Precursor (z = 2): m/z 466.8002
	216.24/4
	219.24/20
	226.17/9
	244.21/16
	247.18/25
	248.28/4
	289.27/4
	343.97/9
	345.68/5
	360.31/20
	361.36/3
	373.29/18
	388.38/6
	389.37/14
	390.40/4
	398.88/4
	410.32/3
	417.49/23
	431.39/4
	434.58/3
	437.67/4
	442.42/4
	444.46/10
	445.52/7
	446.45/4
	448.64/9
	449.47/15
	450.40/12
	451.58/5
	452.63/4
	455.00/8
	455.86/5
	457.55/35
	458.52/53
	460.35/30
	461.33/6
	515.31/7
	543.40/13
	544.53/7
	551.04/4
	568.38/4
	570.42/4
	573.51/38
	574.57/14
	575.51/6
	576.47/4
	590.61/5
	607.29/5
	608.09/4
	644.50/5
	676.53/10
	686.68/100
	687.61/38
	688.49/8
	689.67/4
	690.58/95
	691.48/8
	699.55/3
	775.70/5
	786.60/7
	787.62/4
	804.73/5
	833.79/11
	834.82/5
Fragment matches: y4 389.37 | y5 460.35 | y6 573.51 | y7 686.68 | y7 2+ 343.97 | y8 2+ 417.49 | b2 247.18 | b3 360.31 | b8 786.60 | y5-H2O 442.42 | a2 219.24 | parent-H2O 2+ 457.55 | b3 isotope 361.36 | y4 isotope 390.40 | y5 isotope 461.33 | y6 isotope 574.57 | y7 isotope 687.61 | b8 isotope 787.62
Peptide matches:
  VFLLAGGKK [0.99]
PTMs: none; Chemical formula: C45H77N11O10; Calculated monoisotopic mass: 931.5855 Da; Precursor mass error: +0.4 ppm; Explained intensity: 47%; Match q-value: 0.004; Organism: Selaginella moellendorffii; Measured neutral mass: 931.586 Da

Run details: This one is from Selaginella moellendorffii. Recorded for this sample: run type: fraction series; material: green tissue; extract: native protein extract, size exclusion chromatography; fraction: SEC fraction 23. Digestion was done with trypsin. Data were collected on Orbitrap Fusion Lumos. Fragment tolerance: 0.5 m/z.